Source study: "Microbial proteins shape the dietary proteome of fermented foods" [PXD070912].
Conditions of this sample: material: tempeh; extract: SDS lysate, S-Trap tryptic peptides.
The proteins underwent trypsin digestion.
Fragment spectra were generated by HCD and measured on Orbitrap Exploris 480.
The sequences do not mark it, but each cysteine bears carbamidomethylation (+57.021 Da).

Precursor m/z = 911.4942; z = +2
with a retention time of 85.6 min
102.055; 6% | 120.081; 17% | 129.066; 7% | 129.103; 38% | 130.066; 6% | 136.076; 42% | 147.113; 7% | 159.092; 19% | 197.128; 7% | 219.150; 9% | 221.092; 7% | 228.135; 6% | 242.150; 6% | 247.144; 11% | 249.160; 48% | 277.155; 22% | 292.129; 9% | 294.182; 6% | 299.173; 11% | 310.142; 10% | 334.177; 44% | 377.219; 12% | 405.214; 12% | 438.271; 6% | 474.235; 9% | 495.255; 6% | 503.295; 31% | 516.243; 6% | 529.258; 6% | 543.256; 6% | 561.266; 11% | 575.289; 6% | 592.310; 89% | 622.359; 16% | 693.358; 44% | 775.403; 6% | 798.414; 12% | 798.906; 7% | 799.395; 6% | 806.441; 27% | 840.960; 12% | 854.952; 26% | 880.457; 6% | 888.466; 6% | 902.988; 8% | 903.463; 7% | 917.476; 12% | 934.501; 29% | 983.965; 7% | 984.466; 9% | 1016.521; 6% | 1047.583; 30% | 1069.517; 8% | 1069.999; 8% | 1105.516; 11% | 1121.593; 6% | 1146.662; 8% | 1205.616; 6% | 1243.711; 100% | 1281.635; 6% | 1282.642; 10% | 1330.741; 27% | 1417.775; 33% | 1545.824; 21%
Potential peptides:
1) LYGASSPVLQLTPSNFK - confident, 99%
PTMs: none
Calculated mass: 1820.9672 Da
Matched intensity: 76%
Cleavages seen: 15 of 16
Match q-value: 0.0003
Neutral mass: 1820.974 Da
Cleavage: one end was not made by the enzyme
Fragment assignments: 147.113 (y1 +K); 294.182 (y2 +F); 495.255 (y4 +SN); 592.310 (y5 +P); 693.358 (y6 +T); 806.441 (y7 +L); 934.501 (y8 +Q); 1047.583 (y9 +L); 1146.662 (y10 +V); 1243.711 (y11 +P); 622.359 (y11++); 1330.741 (y12 +S); 1417.775 (y13 +S); 1545.824 (y15 +GA); 854.952 (y16++ +Y); 277.155 (b2 +LY); 334.177 (b3 +G); 405.214 (b4 +A); 775.403 (b8); 129.103 (y1-H2O); 575.289 (y5-NH3); 917.476 (y8-NH3); 474.235 (b5-H2O); 561.266 (b6-H2O); 249.160 (a2); 377.219 (a4); 902.988 (parent-NH3++); 129.066 (internal GA); 197.128 (internal PV); 221.092 (internal YG); 242.150 (internal LQ); 292.129 (internal YGA); 438.271 (internal PVLQ); 120.081 (imm(F)); 136.076 (imm(Y))